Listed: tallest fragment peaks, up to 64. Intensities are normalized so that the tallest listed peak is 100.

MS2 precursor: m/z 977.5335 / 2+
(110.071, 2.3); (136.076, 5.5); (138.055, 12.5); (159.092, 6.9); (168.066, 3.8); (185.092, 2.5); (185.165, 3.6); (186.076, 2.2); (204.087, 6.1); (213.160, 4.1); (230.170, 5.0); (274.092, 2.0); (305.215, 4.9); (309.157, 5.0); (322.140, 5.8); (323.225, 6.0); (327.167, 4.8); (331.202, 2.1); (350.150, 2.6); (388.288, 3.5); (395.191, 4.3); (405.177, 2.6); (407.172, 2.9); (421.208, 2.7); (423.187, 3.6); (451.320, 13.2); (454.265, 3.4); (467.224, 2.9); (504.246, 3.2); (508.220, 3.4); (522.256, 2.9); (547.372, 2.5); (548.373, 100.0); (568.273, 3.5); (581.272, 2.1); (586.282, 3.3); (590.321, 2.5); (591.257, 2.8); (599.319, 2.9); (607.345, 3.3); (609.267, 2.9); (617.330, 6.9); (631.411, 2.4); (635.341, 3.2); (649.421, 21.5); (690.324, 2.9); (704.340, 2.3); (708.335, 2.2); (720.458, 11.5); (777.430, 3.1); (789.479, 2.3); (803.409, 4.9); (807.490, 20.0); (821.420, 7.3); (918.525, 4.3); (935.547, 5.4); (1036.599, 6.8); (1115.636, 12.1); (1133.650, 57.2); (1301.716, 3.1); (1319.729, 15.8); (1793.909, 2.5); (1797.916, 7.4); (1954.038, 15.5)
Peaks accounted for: 136.076 = Y immonium | 159.092 = W immonium | 185.165 = a2 | 213.160 = b2 | 305.215 = cleaved tag | 309.157 = int PTQ-H2O | 322.140 = int TGY | 327.167 = int PTQ | 350.150 = int YW | 407.172 = int GYW | 423.187 = int TTGY | 451.320 = y1 | 454.265 = b5-H2O | 508.220 = int TGYW | 548.373 = y2 | 586.282 = int PTQSAT | 607.345 = a6 | 617.330 = b6-H2O | 631.411 = y3-H2O | 635.341 = b6 | 649.421 = y3 | 720.458 = y4 | 789.479 = y5-H2O | 803.409 = b7-H2O | 807.490 = y5 | 821.420 = b7 | 918.525 = y6-NH3 | 935.547 = y6 | 1036.599 = y7 | 1115.636 = y8-H2O | 1133.650 = y8 | 1301.716 = y9-H2O | 1319.729 = y9
Candidates:
- VLTTGYWPTQSATPK(+304.21) (99%)
Molecular formula: C84[13C]7H141N19[15N]2O26 | Explained intensity: 75% | Backbone bonds with an ion: 10 of 14 | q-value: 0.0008 | Protein match: Cullin-3 (Cul3, B5DF89) | Protein's organism: Rattus norvegicus | Measured neutral mass: 1953.052 Da | Stretches of unproven order: V1-L2, T3-Y6

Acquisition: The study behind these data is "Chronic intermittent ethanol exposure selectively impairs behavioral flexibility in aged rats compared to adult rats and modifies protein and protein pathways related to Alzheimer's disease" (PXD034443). The origin of the sample is Rattus norvegicus. Recorded for this sample: material: hippocampus; time: young adult (8 weeks old at start); tmt mix: ethanol gavage and water gavage rats; fraction: 9. Digest: trypsin. The mass spectrometer used for acquisition was Q Exactive HF.